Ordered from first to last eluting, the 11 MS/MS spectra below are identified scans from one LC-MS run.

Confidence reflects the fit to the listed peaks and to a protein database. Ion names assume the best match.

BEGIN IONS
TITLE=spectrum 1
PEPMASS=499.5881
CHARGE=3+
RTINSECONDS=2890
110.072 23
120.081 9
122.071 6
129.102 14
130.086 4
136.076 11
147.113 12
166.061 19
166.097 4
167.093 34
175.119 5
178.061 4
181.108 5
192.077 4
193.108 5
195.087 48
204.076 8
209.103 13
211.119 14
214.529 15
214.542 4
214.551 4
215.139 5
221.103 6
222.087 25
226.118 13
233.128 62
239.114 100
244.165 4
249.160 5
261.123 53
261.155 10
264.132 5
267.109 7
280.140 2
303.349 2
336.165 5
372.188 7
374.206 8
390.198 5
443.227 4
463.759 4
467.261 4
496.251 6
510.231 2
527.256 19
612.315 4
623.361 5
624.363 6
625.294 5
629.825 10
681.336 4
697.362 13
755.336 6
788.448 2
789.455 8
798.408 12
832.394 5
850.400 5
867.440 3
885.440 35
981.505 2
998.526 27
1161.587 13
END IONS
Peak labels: 110.072 -> imm. H, 129.102 -> y1-H2O+, 130.086 -> y1-NH3+, 136.076 -> imm. Y, 147.113 -> y1+, 211.119 -> a2+, 221.103 -> b2-H2O+, 233.128 -> internal-PY-CO, 239.114 -> b2+, 261.123 -> internal-PY, 261.155 -> y2+, 264.132 -> y4++, 267.109 -> internal-HE, 336.165 -> b3+, 372.188 -> y3-H2O+, 374.206 -> internal-PYI, 390.198 -> y3+, 443.227 -> y8++, 510.231 -> y4-NH3+, 527.256 -> y4+, 612.315 -> b5+, 629.825 -> y11++, 681.336 -> b6-H2O+, 697.362 -> y6+, 798.408 -> y7+, 885.440 -> y8+, 981.505 -> y9-NH3+, 998.526 -> y9+, 1161.587 -> y10+
Candidate: THPYISTGLHENK (0.99)

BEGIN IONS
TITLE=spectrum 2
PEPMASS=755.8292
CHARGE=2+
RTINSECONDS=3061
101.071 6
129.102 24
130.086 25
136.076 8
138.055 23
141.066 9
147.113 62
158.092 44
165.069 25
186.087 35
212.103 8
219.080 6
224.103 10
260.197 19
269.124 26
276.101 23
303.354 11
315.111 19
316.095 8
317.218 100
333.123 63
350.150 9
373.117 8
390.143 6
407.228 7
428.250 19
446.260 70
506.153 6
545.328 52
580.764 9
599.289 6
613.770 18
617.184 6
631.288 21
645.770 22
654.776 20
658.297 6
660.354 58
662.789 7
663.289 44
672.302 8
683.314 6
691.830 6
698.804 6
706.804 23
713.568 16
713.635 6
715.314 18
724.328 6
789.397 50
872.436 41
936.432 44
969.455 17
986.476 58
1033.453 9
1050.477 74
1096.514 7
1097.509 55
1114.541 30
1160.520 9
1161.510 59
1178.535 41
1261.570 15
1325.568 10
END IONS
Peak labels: 101.071 -> imm. Q, 129.102 -> y1-H2O+, 130.086 -> y1-NH3+, 147.113 -> y1+, 158.092 -> a2+, 186.087 -> b2+, 219.080 -> internal-AM(ox), 260.197 -> y2+, 269.124 -> b3-CH4SO+, 276.101 -> internal-M(ox)Q, 315.111 -> b3-H2O+, 316.095 -> b3-NH3+, 317.218 -> y3+, 333.123 -> b3+, 390.143 -> internal-M(ox)QN, 428.250 -> y4-H2O+, 446.260 -> y4+, 506.153 -> internal-NM(ox)ED, 545.328 -> y5+, 580.764 -> y10-H2O++, 631.288 -> y11-CH4SO++, 654.776 -> y11-NH3++, 660.354 -> y6+, 663.289 -> y11++, 698.804 -> y12++, 789.397 -> y7+, 872.436 -> y8-CH4SO+, 936.432 -> y8+, 986.476 -> y9-CH4SO+, 1033.453 -> y9-NH3+, 1050.477 -> y9+, 1114.541 -> y10-CH4SO+, 1160.520 -> y10-H2O+, 1161.510 -> y10-NH3+, 1178.535 -> y10+, 1261.570 -> y11-CH4SO+, 1325.568 -> y11+
Candidate: NAM(ox)QNM(ox)EDVEGLK (0.99)

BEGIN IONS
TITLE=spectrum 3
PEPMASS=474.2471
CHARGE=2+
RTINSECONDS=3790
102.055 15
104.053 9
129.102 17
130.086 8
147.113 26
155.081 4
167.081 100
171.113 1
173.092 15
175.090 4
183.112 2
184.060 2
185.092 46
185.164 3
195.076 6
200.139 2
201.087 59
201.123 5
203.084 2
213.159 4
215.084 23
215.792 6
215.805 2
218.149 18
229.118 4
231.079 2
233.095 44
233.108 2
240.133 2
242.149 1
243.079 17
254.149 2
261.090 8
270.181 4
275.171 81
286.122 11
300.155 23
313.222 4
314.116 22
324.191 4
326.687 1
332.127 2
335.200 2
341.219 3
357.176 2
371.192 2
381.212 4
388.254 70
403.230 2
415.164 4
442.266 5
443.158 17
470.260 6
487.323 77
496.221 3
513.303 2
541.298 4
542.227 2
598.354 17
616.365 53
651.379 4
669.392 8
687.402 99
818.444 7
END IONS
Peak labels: 102.055 -> a1+, 104.053 -> imm. M, 129.102 -> y1-H2O+, 130.086 -> y1-NH3+, 147.113 -> y1+, 171.113 -> internal-LG, 173.092 -> internal-AE-CO, 175.090 -> internal-MA-CO, 185.164 -> internal-VL-CO, 200.139 -> y2-H2O+, 201.087 -> internal-AE, 201.123 -> y2-NH3+, 203.084 -> internal-MA, 213.159 -> internal-VL, 218.149 -> y2+, 229.118 -> internal-EV, 233.095 -> a2+, 242.149 -> internal-LGA, 243.079 -> b2-H2O+, 261.090 -> b2+, 270.181 -> internal-VLG, 275.171 -> y3+, 300.155 -> internal-AEV, 314.116 -> b3-H2O+, 332.127 -> b3+, 335.200 -> y7-H2O++, 341.219 -> internal-VLGA, 388.254 -> y4+, 443.158 -> b4-H2O+, 487.323 -> y5+, 542.227 -> b5-H2O+, 598.354 -> y6-H2O+, 616.365 -> y6+, 669.392 -> y7-H2O+, 687.402 -> y7+, 818.444 -> y8+
Candidate: EMAEVLGAK (0.99)

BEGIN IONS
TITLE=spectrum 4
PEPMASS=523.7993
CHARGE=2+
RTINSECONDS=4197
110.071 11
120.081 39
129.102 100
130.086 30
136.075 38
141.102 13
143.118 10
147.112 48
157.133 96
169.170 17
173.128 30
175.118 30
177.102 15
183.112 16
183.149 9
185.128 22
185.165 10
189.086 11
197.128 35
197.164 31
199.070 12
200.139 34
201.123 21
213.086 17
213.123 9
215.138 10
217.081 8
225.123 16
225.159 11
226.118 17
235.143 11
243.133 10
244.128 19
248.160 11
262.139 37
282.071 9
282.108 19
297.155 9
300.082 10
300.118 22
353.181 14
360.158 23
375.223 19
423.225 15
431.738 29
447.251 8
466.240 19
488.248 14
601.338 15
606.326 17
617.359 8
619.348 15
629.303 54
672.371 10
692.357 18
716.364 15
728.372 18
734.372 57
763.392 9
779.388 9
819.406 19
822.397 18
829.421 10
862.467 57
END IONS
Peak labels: 129.102 -> y1-H2O+, 130.086 -> y1-NH3+, 147.112 -> y1+, 157.133 -> a2+, 185.128 -> b2+, 244.128 -> y2-H2O+, 262.139 -> y2+, 360.158 -> internal-DMI, 375.223 -> y3+, 423.225 -> y7-NH3++, 431.738 -> y7++, 601.338 -> y5-H2O+, 619.348 -> y5+, 672.371 -> b6+, 716.364 -> y6-H2O+, 734.372 -> y6+, 862.467 -> y7+
Candidate: AIKDMIIDK (0.99)

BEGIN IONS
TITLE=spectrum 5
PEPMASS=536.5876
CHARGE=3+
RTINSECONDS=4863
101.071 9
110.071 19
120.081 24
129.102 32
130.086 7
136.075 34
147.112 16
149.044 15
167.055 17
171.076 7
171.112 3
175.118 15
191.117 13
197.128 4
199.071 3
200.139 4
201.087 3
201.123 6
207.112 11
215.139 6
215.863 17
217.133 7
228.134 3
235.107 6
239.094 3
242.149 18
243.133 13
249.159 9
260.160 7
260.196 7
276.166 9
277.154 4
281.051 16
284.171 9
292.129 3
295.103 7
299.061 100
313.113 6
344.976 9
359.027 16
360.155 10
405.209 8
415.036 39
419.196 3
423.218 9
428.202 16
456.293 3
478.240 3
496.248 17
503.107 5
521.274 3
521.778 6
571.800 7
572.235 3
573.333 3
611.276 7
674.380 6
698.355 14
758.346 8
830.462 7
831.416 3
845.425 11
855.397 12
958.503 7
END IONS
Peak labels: 110.071 -> imm. H, 120.081 -> imm. F, 175.118 -> y1+, 199.071 -> b2-H2O+, 276.166 -> y2+, 313.113 -> b3-H2O+, 405.209 -> y3+, 423.218 -> y7++, 698.355 -> y6+, 845.425 -> y7+, 958.503 -> y8+
Candidate: ESNATM(ox)LFGHVETR (0.90)

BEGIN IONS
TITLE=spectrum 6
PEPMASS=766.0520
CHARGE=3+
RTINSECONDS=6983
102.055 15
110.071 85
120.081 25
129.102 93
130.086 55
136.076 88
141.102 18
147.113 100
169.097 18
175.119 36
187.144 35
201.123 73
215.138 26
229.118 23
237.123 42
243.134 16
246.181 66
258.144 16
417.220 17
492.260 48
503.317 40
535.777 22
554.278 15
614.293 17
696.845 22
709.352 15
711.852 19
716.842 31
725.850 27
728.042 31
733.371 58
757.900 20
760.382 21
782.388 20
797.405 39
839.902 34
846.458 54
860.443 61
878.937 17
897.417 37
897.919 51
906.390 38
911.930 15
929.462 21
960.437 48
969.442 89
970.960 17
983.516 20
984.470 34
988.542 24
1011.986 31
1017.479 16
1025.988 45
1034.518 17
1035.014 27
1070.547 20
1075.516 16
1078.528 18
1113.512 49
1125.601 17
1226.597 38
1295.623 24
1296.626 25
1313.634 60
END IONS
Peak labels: 102.055 -> imm. E, 110.071 -> imm. H, 129.102 -> y1-H2O+, 130.086 -> y1-NH3+, 147.113 -> y1+, 201.123 -> a2+, 215.138 -> internal-EL-CO, 229.118 -> b2+, 243.134 -> internal-EL, 246.181 -> y2+, 258.144 -> internal-SGI, 492.260 -> y9++, 503.317 -> y5+, 535.777 -> y10++, 716.842 -> b12-H2O++, 725.850 -> b12++, 733.371 -> y7+, 760.382 -> precursor-NH3+++, 782.388 -> b13++, 839.902 -> b14++, 846.458 -> y8+, 897.417 -> b15++, 897.919 -> b15++ iso1, 960.437 -> b17-H2O++, 969.442 -> b17++, 983.516 -> y9+, 984.470 -> b8+, 1017.479 -> b18-NH3++, 1025.988 -> b18++, 1034.518 -> y18++, 1035.014 -> y18++ iso1, 1070.547 -> y10+, 1075.516 -> b19++, 1113.512 -> b9+, 1226.597 -> b10+, 1295.623 -> b11-H2O+, 1296.626 -> b11-H2O+ iso1, 1313.634 -> b11+
Candidate: DIQNIREDELSHLDDSGIVK (0.99)

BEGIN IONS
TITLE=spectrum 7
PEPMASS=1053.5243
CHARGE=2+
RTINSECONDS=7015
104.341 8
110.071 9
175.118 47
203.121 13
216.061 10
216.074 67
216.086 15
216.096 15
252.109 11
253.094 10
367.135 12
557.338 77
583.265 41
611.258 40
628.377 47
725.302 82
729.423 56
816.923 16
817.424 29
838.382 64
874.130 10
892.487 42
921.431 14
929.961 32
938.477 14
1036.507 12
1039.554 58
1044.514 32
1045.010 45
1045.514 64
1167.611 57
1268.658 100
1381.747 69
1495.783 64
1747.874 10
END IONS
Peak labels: 110.071 -> imm. H, 175.118 -> y1+, 203.121 -> a2+, 252.109 -> internal-HN, 253.094 -> internal-DH, 367.135 -> internal-DHN, 557.338 -> y5+, 583.265 -> a5+, 611.258 -> b5+, 628.377 -> y6+, 725.302 -> b6+, 729.423 -> y7+, 816.923 -> y14++, 817.424 -> y14++ iso1, 838.382 -> b7+, 892.487 -> y8+, 929.961 -> y16-NH3++, 938.477 -> y16++, 1039.554 -> y9+, 1044.514 -> precursor-H2O++, 1045.010 -> precursor-NH3++, 1045.514 -> precursor-NH3++ iso1, 1167.611 -> y10+, 1268.658 -> y11+, 1381.747 -> y12+, 1495.783 -> y13+, 1747.874 -> y15+
Candidate: MVQDHNITQFYTAPTAIR (0.99)

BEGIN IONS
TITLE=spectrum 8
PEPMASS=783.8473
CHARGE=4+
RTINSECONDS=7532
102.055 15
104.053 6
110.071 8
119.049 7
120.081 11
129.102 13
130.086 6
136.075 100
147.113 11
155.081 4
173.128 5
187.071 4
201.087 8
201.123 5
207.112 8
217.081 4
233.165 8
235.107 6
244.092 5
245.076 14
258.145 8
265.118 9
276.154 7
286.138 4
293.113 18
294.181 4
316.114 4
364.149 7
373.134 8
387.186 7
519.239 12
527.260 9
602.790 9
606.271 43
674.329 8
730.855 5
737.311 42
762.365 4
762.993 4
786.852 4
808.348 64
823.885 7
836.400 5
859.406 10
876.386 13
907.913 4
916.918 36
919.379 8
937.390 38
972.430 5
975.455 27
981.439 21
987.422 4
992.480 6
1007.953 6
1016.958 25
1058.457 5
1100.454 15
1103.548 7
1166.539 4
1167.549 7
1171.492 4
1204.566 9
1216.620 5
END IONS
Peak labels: 102.055 -> imm. E, 104.053 -> imm. M, 110.071 -> imm. H, 120.081 -> imm. F, 129.102 -> y1-H2O+, 130.086 -> y1-NH3+, 136.075 -> imm. Y, 147.113 -> y1+, 187.071 -> internal-EG, 201.087 -> internal-EA, 207.112 -> internal-FS-CO, 217.081 -> internal-ED-CO, 233.165 -> a2+, 235.107 -> internal-FS, 244.092 -> internal-NE, 245.076 -> internal-ED, 258.145 -> y2-H2O+, 265.118 -> internal-YE-CO, 276.154 -> y2+, 293.113 -> internal-YE, 316.114 -> internal-ADE, 364.149 -> internal-EAY, 373.134 -> internal-NEE, 387.186 -> y3-H2O+, 519.239 -> y4+, 527.260 -> b4+, 606.271 -> y5+, 674.329 -> b5+, 730.855 -> b12++, 737.311 -> y6+, 808.348 -> y7+, 823.885 -> b14++, 859.406 -> b15++, 876.386 -> b7+, 907.913 -> b16-H2O++, 916.918 -> b16++, 919.379 -> y8-H2O+, 937.390 -> y8+, 972.430 -> b17-H2O++, 975.455 -> b8+, 981.439 -> b17++, 1007.953 -> b18-H2O++, 1016.958 -> b18++, 1100.454 -> y9+, 1103.548 -> b9+, 1171.492 -> y10+
Candidate: FIEHFSDVKIEDEGADEAYEAMSNEEK (0.99)

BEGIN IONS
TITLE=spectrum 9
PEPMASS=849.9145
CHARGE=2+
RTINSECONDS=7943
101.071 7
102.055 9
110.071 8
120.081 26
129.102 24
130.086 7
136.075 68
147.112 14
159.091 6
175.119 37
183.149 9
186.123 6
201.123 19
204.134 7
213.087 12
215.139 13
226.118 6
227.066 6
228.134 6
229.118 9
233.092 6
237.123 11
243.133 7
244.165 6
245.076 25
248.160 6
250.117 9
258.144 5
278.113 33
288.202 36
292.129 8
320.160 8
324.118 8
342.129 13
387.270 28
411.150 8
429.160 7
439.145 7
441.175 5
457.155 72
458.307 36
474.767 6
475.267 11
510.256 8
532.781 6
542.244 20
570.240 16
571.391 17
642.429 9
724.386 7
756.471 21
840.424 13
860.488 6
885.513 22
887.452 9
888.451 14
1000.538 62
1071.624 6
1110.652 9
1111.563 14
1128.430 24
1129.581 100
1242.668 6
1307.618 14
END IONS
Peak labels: 101.071 -> imm. Q, 102.055 -> imm. E, 175.119 -> y1+, 201.123 -> internal-DI-CO, 213.087 -> b2+, 215.139 -> internal-IE-CO, 227.066 -> internal-ED-H2O, 229.118 -> internal-DI, 243.133 -> internal-IE, 245.076 -> internal-ED, 288.202 -> y2+, 324.118 -> b3-H2O+, 342.129 -> b3+, 387.270 -> y3+, 429.160 -> a4+, 439.145 -> b4-H2O+, 457.155 -> b4+, 458.307 -> y4+, 542.244 -> a5+, 570.240 -> b5+, 571.391 -> y5+, 642.429 -> y6+, 756.471 -> y7+, 885.513 -> y8+, 1000.538 -> y9+, 1111.563 -> y10-H2O+, 1128.430 -> b10+, 1129.581 -> y10+, 1242.668 -> y11+
Candidate: (pyro)-QTEDIEDENALAVIR (0.99)

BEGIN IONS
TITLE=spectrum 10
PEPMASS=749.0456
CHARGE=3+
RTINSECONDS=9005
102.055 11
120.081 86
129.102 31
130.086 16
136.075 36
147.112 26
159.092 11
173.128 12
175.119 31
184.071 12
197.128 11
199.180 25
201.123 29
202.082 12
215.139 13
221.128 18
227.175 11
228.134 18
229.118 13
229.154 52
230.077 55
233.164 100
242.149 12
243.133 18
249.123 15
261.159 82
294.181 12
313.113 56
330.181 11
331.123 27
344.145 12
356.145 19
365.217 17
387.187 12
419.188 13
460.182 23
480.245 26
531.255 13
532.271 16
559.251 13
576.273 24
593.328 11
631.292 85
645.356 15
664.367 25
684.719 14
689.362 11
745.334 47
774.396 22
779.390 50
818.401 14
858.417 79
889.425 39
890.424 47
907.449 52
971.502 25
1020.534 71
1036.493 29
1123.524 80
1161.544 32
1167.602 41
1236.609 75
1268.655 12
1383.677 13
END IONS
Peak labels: 102.055 -> imm. E, 120.081 -> imm. F, 129.102 -> y1-H2O+, 130.086 -> y1-NH3+, 147.112 -> y1+, 184.071 -> internal-GGS-H2O, 202.082 -> internal-GGS, 344.145 -> internal-IDD, 356.145 -> internal-PEE, 387.187 -> y3-H2O+, 559.251 -> b6-NH3+, 576.273 -> b6+, 631.292 -> y5+, 689.362 -> b7+, 745.334 -> y6+, 818.401 -> b8+, 858.417 -> y7+, 971.502 -> y8+, 1161.544 -> b11+
Candidate: FGGSNIIEIDDLIINPEEEK (0.90)

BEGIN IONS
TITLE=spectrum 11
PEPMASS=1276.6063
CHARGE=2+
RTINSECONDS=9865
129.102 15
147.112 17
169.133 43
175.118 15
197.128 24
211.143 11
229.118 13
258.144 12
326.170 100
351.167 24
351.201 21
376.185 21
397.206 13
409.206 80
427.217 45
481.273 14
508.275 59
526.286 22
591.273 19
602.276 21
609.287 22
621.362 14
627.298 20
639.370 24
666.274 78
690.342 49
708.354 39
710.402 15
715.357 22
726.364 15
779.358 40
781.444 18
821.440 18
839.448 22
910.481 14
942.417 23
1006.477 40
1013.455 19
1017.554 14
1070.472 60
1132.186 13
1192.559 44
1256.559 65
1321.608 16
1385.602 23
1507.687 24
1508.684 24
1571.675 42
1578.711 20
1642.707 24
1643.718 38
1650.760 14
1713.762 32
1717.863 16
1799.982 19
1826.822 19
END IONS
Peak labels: 129.102 -> y1-H2O+, 147.112 -> y1+, 326.170 -> internal-PVE, 351.167 -> y3+, 397.206 -> b4+, 427.217 -> internal-PVET, 526.286 -> internal-PVETV, 602.276 -> y6-CH4SO+, 609.287 -> b6-H2O+, 627.298 -> b6+, 639.370 -> internal-PVETVL, 666.274 -> y6+, 708.354 -> b7-H2O+, 715.357 -> y7-CH4SO+, 726.364 -> b7+, 779.358 -> y7+, 821.440 -> b8-H2O+, 839.448 -> b8+, 910.481 -> b9+, 942.417 -> y8+, 1006.477 -> y10-CH4SO+, 1013.455 -> y9+, 1070.472 -> y10+, 1192.559 -> y11-CH4SO+, 1256.559 -> y11+, 1321.608 -> y12-CH4SO+, 1385.602 -> y12+, 1507.687 -> y13-CH4SO+, 1508.684 -> y13-CH4SO+ iso1, 1571.675 -> y13+, 1578.711 -> y14-CH4SO+, 1642.707 -> y14+, 1643.718 -> y14+ iso1, 1713.762 -> y15+, 1826.822 -> y16+
Candidate: EAPVETVLAAWEWGAYLGEEGM(ox)K (0.99)

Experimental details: Proteins were digested with trypsin.